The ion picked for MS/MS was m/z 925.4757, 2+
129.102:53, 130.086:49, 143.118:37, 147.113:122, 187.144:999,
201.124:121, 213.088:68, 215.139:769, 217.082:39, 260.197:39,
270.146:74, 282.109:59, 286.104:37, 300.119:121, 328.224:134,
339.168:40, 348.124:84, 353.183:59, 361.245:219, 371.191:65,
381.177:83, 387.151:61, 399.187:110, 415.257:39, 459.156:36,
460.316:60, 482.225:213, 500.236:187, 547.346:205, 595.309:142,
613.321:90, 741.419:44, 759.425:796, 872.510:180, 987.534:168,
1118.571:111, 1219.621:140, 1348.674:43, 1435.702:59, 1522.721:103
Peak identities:
129.10 → y1-H2O
130.09 → y1-NH3
147.11 → y1
187.14 → a2
201.12 → int(LS)
213.09 → int(PD)
215.14 → b2
217.08 → int(SE)
260.20 → y2
282.11 → int(PDS-H2O)
300.12 → int(PDS)
328.22 → b3
348.12 → int(TMD)
361.25 → y3
399.19 → int(PDSV)
415.26 → b4
460.32 → y4
500.24 → int(PDSVT)
547.35 → y5
613.32 → b6-H2O
741.42 → y7-H2O
759.43 → y7
872.51 → y8
987.53 → y9
1118.57 → y10
1219.62 → y11
1348.67 → y12
1435.70 → y13
1522.72 → y14
Possible peptides:
1. TILSSETMDIPDSVTIK (confidence 0.99)
Modified residues: none
Calculated mass: 1848.9390 Da
Share of listed intensity explained: 86%
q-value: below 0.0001
Precursor neutral mass: 1848.937 Da

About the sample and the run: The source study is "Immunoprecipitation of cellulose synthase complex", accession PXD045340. The sample was obtained from Arabidopsis thaliana. The sample: material: seedlings; genotype: expressing LTi6b-GFP; treatment: control bait LTi6b-GFP; time: 10 days old; extract: GFP-Trap immunoprecipitation, on-bead trypsin digest. The protease here was trypsin. Data were collected with HCD fragmentation on Q Exactive.